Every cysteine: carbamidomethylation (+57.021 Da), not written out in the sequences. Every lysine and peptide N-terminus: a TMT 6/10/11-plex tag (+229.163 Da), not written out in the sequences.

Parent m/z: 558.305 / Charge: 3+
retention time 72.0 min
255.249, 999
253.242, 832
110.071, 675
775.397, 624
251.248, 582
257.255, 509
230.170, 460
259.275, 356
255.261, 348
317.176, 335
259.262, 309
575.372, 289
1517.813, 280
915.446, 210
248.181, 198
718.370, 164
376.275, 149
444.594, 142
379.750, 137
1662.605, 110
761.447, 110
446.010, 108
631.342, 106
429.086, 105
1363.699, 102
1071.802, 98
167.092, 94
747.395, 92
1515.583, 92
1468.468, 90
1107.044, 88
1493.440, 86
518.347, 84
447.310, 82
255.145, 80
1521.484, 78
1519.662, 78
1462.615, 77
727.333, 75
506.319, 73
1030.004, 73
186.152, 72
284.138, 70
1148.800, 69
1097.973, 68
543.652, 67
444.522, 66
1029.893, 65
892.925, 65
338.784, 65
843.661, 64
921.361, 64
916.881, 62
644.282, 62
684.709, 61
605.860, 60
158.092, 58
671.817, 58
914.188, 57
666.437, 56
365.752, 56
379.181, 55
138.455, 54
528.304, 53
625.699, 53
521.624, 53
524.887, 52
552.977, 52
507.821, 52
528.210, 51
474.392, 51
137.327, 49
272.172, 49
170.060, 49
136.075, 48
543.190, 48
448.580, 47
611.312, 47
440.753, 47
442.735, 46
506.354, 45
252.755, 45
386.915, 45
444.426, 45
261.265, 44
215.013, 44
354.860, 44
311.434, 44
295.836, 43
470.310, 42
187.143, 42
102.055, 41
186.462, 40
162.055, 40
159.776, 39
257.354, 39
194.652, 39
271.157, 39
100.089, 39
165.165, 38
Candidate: LCQSGHWGAAK (prob. 99%)
Monoisotopic mass: 1671.8921 Da
Bonds covered: 8 of 10
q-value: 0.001
Protein's organism: Cyprinodon variegatus
Neutral mass: 1671.893 Da
Ion assignments:
imm H	110.071
whole tag	230.170
y1	376.275
y2	447.310
y3	518.347
y4	575.372
b3	631.342
b4	718.370
a5	747.395
y5	761.447
b5	775.397

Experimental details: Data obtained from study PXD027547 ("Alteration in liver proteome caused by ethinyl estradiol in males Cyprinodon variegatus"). The sample comes from Cyprinodon variegatus. The sample: run type: fraction series; material: liver; sex: male; TMT mix: 5 ethinyl estradiol 100 ng/L pools and 5 solvent control (DMSO) pools; time: 7 days exposure. Enzyme used for proteolysis: trypsin. MS/MS acquired on LTQ Orbitrap Elite.